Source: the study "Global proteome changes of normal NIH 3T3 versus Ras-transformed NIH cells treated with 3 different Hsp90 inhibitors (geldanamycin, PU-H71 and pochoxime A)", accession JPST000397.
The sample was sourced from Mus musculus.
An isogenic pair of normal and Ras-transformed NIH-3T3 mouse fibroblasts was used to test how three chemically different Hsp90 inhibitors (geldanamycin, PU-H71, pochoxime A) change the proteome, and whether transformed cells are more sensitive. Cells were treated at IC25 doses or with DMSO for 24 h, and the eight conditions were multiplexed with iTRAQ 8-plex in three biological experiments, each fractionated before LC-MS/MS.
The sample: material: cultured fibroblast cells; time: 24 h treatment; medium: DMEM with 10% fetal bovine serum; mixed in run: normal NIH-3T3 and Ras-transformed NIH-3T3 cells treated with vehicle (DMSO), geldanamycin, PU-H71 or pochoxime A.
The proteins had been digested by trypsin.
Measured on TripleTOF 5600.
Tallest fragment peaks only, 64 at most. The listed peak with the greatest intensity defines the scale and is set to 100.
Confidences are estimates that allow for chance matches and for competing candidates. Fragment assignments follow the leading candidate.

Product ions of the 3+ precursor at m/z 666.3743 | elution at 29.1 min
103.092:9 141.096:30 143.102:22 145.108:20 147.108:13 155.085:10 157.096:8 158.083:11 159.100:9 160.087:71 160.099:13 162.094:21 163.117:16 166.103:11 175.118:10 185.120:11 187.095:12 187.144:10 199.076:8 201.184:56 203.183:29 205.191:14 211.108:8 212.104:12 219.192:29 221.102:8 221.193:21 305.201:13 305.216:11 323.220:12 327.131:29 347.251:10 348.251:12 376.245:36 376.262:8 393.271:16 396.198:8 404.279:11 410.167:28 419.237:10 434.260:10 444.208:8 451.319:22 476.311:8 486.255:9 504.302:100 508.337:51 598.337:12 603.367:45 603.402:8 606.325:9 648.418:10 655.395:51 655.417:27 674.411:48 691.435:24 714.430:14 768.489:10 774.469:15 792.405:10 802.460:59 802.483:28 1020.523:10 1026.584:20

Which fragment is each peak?
451.319 (y1 +K[iTRAQ8plex]); 508.337 (y2 +G); 655.417 (y3 +F); 768.489 (y4 +I); 598.337 (y9++); 376.245 (b1 +[iTRAQ8plex]-A); 504.302 (b2 +Q); 603.367 (b3 +V); 674.411 (b4 +A); 802.483 (b5 +Q); 348.251 (a1); 476.311 (a2); 774.469 (a5); 212.104 (internal PGG); 327.131 (internal PGGD)

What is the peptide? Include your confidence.
[iTRAQ8plex]-AQVAQPGGDTIFGK[iTRAQ8plex]
Probability: 99%
Close rivals: n/a

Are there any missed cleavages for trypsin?
Missed sites: 0.

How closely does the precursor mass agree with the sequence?
Since the calculated m/z is 666.3807, the error works out to -9.6 ppm.

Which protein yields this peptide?
Adenosine 5'-monophosphoramidase HINT1 (Hint1, P70349), residues 8 to 21.

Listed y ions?
y1, y2, y3, y4 and y9.